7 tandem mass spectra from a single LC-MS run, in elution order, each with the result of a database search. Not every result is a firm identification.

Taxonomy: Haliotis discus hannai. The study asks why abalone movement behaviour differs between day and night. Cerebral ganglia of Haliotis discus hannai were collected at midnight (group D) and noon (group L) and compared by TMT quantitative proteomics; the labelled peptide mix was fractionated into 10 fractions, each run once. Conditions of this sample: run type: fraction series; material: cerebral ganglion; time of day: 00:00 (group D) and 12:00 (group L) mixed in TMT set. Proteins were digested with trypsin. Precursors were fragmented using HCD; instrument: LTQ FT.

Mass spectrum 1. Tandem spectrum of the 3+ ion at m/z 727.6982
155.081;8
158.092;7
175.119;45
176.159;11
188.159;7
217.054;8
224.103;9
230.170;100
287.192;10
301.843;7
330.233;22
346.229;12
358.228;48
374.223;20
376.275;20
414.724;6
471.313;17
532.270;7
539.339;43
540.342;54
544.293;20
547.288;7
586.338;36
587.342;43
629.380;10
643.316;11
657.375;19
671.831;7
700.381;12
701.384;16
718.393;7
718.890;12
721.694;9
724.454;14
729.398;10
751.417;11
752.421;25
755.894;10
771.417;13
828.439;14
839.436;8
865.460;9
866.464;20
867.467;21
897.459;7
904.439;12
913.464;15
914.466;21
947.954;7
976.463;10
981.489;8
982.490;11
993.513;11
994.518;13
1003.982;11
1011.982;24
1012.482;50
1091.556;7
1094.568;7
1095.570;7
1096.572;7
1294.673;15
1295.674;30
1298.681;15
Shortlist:
- [TMT6plex]-GSP[Oxidation]GLNGP[Oxidation]SGSP[Oxidation]GPVGPQGER (unlikely)
Measured neutral mass: 2180.073 Da
Ions assigned: 230.17: tag ion, 175.12: y1, 544.29: b4, 374.22: b2, 657.38: b5, 828.44: b7, 771.42: b6, 904.44: y19²⁺, 346.23: a2, 643.32: y6, 629.38: a5, 287.19: b1, 721.69: prec-H2O³⁺, 839.44: y8, 158.09: y1-NH3, 947.95: y20²⁺

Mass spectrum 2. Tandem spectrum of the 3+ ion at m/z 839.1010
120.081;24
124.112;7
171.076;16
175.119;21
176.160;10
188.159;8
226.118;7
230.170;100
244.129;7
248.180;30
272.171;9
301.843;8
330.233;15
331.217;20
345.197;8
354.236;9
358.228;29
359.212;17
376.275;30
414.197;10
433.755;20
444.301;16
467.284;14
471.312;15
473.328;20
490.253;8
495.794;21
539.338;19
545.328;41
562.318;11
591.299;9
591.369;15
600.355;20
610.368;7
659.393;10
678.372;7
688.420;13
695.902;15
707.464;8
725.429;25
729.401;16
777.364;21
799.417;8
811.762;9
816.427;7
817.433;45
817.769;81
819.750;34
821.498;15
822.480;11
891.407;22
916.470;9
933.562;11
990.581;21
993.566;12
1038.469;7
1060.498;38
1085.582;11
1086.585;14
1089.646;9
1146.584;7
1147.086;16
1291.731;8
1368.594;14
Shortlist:
- [TMT6plex]-QIEESEDVANLTM[Oxidation]NK[TMT6plex]YR at M+1 (probable)
Measured neutral mass: 2514.281 Da (M+1 peak)
Ions assigned: 230.17: tag ion, 817.77: prec-CH4SO³⁺+i, 817.43: prec-CH4SO³⁺, 1060.50: b7, 358.23: b1, 175.12: y1, 600.36: b3, 729.40: b4, 471.31: b2, 330.23: a1, 993.57: y6-CH4SO, 1291.73: y9-CH4SO, 816.43: b5, 678.37: y9²⁺

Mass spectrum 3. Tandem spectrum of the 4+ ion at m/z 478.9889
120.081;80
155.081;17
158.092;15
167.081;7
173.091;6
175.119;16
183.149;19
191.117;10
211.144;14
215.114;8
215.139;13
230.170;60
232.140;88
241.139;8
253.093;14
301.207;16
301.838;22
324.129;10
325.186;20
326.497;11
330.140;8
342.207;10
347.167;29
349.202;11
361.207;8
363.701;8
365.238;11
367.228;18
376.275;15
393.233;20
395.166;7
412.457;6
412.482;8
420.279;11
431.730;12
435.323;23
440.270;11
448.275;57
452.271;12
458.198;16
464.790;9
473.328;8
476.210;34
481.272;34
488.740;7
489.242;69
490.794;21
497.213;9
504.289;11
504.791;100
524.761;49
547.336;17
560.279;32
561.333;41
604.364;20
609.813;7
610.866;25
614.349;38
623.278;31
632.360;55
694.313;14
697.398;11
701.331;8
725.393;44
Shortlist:
- [TMT6plex]-HNPFHDAAVAFEN[Deamidated]GR at M+1 (probable)
Measured neutral mass: 1911.926 Da (M+1 peak)
Ions assigned: 232.14: y2, 120.08: imm F, 489.24: b6²⁺, 230.17: tag ion, 524.76: b7²⁺, 725.39: b4, 481.27: b2, 476.21: y4, 560.28: b8²⁺, 623.28: y5, 347.17: y3, 367.23: b1, 458.20: y4-H2O, 175.12: y1, 158.09: y1-NH3, 253.09: internal HD, 694.31: y6, 431.73: b5²⁺, 697.40: a4, 326.50: b6³⁺, 324.13: internal HDA, 497.21: internal PFHD, 215.11: y2-NH3, 241.14: b2²⁺, 330.14: y3-NH3, 395.17: internal HDAA, 609.81: b9²⁺

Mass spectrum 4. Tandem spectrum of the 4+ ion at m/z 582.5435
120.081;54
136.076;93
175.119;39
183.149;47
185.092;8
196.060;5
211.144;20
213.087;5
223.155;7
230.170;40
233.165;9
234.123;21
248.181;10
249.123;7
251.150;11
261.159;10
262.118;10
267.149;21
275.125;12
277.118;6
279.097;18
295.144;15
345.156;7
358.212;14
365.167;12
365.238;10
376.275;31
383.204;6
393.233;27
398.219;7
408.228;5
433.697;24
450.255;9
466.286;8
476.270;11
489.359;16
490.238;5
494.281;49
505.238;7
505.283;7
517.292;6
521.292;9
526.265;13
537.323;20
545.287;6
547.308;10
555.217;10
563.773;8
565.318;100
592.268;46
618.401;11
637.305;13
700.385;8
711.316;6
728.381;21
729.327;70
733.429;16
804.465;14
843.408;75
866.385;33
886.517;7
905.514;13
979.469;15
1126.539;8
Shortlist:
- [TMT6plex]-YTAYDPIFFLHHSNTDR at M+1 (confident)
Measured neutral mass: 2326.145 Da (M+1 peak)
Ions assigned: 565.32: b3, 136.08: imm Y, 843.41: b5, 729.33: y6, 120.08: imm F, 494.28: b2, 183.15: internal PI-CO, 592.27: y5, 230.17: tag ion, 175.12: y1, 866.39: y7, 393.23: b1, 433.70: y7²⁺, 728.38: b4, 267.15: internal FF-CO, 211.14: internal PI, 537.32: a3, 279.10: internal YD, 979.47: y8, 295.14: internal FF, 358.21: internal PIF, 637.31: y10²⁺, 365.17: y6²⁺, 275.13: internal HH, 476.27: b2-H2O, 251.15: internal LH, 365.24: a1, 547.31: b3-H2O, 261.16: internal IF, 233.17: internal IF-CO, 563.77: y9²⁺, 700.39: a4, 185.09: internal DP-CO, 466.29: a2, 1126.54: y9, 398.22: internal FLH, 505.24: y4, 223.16: internal LH-CO, 505.28: internal PIFF, 711.32: y6-H2O, 545.29: internal FFLH, 408.23: internal IFF, 213.09: internal DP, 490.24: y8²⁺

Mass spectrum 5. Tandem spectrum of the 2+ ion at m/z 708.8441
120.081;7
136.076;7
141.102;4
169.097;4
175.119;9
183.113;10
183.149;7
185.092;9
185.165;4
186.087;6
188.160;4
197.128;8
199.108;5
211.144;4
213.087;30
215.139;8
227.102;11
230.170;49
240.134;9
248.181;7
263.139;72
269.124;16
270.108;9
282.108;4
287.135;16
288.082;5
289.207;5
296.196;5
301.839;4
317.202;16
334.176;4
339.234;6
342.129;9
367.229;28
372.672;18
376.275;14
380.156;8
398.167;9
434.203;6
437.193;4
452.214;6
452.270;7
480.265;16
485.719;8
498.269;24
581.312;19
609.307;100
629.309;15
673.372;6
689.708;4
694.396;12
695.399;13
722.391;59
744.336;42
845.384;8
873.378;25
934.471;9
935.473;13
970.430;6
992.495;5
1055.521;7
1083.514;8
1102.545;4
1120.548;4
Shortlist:
- [TMT6plex]-HMMDEPLAPF (confident)
Measured neutral mass: 1415.674 Da
Termini: one end was not made by the enzyme
Ions assigned: 263.14: y2, 230.17: tag ion, 744.34: b4, 367.23: b1, 873.38: b5, 498.27: b2, 629.31: b3, 342.13: internal DEP, 845.38: a5, 485.72: b6²⁺, 1083.51: b7, 1055.52: a7, 120.08: imm F, 970.43: b6, 339.23: a1, 437.19: b5²⁺, 334.18: y3

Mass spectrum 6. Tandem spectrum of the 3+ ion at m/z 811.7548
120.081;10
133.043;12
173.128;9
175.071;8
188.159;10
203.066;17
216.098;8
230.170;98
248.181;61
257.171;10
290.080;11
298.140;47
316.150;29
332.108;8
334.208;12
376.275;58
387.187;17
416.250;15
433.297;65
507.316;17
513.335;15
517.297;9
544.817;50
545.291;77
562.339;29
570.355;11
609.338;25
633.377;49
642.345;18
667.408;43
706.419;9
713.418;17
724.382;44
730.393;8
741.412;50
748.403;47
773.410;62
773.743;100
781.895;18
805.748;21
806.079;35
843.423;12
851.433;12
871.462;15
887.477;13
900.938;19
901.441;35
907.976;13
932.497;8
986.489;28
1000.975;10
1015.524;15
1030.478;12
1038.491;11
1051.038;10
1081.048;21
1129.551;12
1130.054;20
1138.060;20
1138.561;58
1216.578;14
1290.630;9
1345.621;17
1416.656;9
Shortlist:
- DSLASQLRDTEEALRDAEGK[TMT6plex] (confident)
Measured neutral mass: 2432.243 Da
Ions assigned: 773.74: y19³⁺+i, 230.17: tag ion, 433.30: y2, 773.41: y19³⁺, 376.28: y1, 544.82: y8²⁺, 633.38: y4, 298.14: b3-H2O, 748.40: y5, 724.38: y11²⁺, 901.44: b16²⁺+i, 806.08: prec-NH3³⁺, 316.15: b3, 562.34: y3, 986.49: b9, 609.34: y9²⁺, 805.75: prec-H2O³⁺, 900.94: b16²⁺, 781.90: y12²⁺, 387.19: b4, 203.07: b2, 1345.62: b12, 1015.52: y16-NH3²⁺, 871.46: b8, 1216.58: b11, 887.48: y6-NH3, 907.98: y14-NH3²⁺, 843.42: b15²⁺, 851.43: y13-NH3²⁺, 1051.04: y17-NH3²⁺, 1000.98: b18²⁺, 1416.66: b13, 730.39: y5-H2O, 216.10: internal SQ, 175.07: a2

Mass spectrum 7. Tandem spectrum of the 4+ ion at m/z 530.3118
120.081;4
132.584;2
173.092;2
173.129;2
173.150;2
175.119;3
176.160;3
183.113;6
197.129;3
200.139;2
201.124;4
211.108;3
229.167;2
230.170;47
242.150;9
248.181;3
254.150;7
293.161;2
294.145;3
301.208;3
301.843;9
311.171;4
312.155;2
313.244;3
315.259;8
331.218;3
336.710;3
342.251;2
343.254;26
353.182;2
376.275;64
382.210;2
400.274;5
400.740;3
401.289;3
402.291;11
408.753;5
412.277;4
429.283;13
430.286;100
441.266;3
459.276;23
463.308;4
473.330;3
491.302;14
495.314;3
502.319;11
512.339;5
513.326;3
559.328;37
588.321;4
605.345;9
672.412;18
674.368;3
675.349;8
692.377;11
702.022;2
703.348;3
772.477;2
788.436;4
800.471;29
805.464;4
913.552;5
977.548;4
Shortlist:
- [TMT6plex]-LSELQIQVTALSNDK[TMT6plex] at M+1 (confident)
Measured neutral mass: 2117.218 Da (M+1 peak)
Ions assigned: 430.29: b2, 376.28: y1, 230.17: tag ion, 559.33: b3, 800.47: b5, 343.25: b1, 672.41: b4, 491.30: y2, 402.29: a2, 692.38: y4, 605.35: y3, 242.15: internal LQ, 675.35: y4-NH3, 315.26: a1, 183.11: internal VT-H2O, 913.55: b6, 588.32: y3-NH3, 412.28: b2-H2O, 805.46: y5, 788.44: y5-NH3, 201.12: internal VT, 977.55: y7, 674.37: y4-H2O, 173.09: internal TA, 173.13: internal VT-CO, 772.48: a5